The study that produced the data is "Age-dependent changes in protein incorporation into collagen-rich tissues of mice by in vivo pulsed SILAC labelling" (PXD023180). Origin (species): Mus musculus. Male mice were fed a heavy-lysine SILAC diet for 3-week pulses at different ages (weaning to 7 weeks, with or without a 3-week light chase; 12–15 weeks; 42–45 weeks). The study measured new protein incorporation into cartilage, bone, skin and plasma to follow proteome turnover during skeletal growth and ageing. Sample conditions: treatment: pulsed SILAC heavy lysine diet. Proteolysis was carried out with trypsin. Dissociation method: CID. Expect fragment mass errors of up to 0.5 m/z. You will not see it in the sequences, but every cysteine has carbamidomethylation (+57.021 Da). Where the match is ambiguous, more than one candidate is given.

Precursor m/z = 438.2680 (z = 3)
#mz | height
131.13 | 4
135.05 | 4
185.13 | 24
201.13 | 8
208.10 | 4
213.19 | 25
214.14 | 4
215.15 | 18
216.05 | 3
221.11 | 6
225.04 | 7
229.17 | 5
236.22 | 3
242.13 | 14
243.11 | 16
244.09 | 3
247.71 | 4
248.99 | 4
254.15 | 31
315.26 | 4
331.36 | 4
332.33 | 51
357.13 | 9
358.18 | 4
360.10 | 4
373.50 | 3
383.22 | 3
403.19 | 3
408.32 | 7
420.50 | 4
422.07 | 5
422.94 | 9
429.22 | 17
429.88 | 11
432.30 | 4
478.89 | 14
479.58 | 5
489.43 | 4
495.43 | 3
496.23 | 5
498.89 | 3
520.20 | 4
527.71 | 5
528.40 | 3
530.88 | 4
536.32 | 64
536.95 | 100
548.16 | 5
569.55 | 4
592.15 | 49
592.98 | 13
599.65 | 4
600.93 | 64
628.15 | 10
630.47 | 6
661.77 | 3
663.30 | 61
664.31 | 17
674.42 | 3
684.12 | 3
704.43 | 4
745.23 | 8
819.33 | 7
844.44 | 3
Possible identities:
1) LQDLVDK(+6.02)LQTK(+6.02) - firm
Modified residues: a heavy SILAC label on K7 and a heavy SILAC label on K11
Molecular formula: C45[13C]12H101N15O19
Mass error: +1.6 ppm
Intensity explained: 17%
Bond coverage: 5 of 10
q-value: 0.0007
Explained peaks: b2 242.13, y2 254.15, y5(2+) 315.26, b3 357.13, y8(2+) 478.89, y4 495.43, y9(2+) 536.32